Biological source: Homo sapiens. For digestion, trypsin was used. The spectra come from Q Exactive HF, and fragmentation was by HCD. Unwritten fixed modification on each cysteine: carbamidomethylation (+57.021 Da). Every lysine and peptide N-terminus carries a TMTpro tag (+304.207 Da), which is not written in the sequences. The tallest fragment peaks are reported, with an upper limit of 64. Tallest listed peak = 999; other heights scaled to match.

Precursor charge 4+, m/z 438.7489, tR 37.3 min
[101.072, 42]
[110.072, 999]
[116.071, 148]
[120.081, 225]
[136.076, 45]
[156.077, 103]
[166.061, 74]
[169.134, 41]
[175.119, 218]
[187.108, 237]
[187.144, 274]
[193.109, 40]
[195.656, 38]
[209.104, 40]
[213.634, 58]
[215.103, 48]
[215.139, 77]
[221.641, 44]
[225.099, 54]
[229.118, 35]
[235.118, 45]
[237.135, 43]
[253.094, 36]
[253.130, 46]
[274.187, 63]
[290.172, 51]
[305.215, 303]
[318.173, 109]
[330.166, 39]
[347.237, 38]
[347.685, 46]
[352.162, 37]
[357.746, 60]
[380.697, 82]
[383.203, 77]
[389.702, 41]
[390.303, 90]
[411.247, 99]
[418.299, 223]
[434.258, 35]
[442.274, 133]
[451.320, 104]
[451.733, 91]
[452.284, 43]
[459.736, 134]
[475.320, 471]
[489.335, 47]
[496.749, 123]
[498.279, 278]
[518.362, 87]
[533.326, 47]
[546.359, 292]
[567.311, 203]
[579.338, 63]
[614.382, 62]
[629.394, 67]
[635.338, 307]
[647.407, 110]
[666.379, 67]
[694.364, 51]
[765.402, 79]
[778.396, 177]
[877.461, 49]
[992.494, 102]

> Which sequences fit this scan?
#1 LGATIDVE(me)HSHVR	90%

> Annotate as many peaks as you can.
imm H at 110.072 | b2 at 475.320 | y5 at 635.338 | cleaved tag at 305.215 | b3 at 546.359 | y4 at 498.279 | internal-TI-CO at 187.144 | internal-DV-CO at 187.108 | b1 at 418.299 | y1 at 175.119 | y6 at 778.396 | y8^2 at 496.749 | b4 at 647.407 | y5^2 at 318.173 | y8 at 992.494 | y3 at 411.247 | a1 at 390.303 | a3 at 518.362 | y6-H2O^2 at 380.697 | internal-TI at 215.139 | b4-H2O at 629.394 | y2 at 274.187 | internal-HS at 225.099 | y7 at 877.461 | internal-DV at 215.103 | internal-HV at 237.135 | y6^2 at 389.702 | internal-TID at 330.166 | internal-ID at 229.118